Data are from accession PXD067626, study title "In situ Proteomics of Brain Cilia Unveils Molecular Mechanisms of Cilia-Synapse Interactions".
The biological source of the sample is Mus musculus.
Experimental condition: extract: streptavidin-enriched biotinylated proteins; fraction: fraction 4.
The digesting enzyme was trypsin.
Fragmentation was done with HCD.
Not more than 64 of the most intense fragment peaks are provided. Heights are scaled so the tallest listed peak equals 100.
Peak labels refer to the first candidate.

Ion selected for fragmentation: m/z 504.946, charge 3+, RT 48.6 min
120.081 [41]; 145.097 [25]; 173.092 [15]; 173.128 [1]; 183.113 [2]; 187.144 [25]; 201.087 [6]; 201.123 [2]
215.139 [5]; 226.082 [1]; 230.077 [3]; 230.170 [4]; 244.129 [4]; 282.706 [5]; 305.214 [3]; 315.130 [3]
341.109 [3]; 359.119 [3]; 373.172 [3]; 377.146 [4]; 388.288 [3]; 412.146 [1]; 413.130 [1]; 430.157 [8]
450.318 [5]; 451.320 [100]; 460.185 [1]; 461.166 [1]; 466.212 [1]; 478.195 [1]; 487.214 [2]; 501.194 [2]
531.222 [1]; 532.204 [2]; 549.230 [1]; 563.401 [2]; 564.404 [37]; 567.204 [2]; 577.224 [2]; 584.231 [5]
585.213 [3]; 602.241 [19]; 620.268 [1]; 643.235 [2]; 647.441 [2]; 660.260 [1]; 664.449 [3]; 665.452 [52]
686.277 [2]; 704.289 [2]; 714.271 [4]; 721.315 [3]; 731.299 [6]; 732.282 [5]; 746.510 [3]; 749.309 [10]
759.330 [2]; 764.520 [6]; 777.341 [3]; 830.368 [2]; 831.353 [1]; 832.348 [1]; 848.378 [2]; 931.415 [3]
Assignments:
y1	451.320
y2	564.404
y2 2+	282.706
y3	665.452
y4	764.520
b2	173.092
b3	244.129
b4	373.172
b5	487.214
b6	602.241
b7	749.309
b8	848.378
y3-H2O	647.441
y4-H2O	746.510
b6-H2O	584.231
b6-NH3	585.213
b7-H2O	731.299
b7-NH3	732.282
b8-H2O	830.368
b8-NH3	831.353
b9-H2O	931.415
a2	145.097
a7	721.315
internal-VT-CO	173.128
internal-VT-H2O	183.113
internal-TL-CO	187.144
internal-AE	201.087
internal-VT	201.123
internal-TL	215.139
internal-ND	230.077
internal-AEN	315.130
internal-END-H2O	341.109
internal-END	359.119
internal-NDF	377.146
internal-AEND	430.157
imm. F	120.081
intact tag	305.214
Leading candidate: TAAENDFVTLK[TMTpro]
Chance of being right: 99%
PTMs: a TMTpro tag on K11
Intensity explained: 89%
Taxon: Homo sapiens
Precursor neutral mass: 1511.816 Da
Residues the ladder does not order: T1-A2